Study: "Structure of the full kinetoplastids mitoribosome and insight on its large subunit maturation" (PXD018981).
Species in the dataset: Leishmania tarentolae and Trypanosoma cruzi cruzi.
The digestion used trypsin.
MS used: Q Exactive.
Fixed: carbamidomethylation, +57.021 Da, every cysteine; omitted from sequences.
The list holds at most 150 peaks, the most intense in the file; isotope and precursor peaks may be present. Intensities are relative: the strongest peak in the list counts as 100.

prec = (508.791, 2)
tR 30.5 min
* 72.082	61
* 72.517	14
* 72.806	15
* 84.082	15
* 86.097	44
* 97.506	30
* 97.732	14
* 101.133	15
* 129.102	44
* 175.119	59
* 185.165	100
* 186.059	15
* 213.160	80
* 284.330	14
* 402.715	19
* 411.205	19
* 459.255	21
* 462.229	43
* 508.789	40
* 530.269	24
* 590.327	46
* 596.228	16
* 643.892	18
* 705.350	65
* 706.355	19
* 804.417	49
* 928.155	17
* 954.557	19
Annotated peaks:
* 72.082 = immonium V
* 84.082 = immonium K-NH3
* 86.097 = immonium L/I
* 175.119 = y1
* 185.165 = a2
* 213.160 = b2
* 402.715 = y7++
* 459.255 = y8++
* 462.229 = y4
* 508.789 = precursor++
* 590.327 = y5
* 705.350 = y6
* 706.355 = y6 iso1
* 804.417 = y7
Possible peptides: {"VLVDKATDR": "high"}
PTMs: none
Formula: C43H77N13O15
Theoretical neutral mass: 1015.5662 Da
Bond coverage: 6 of 8
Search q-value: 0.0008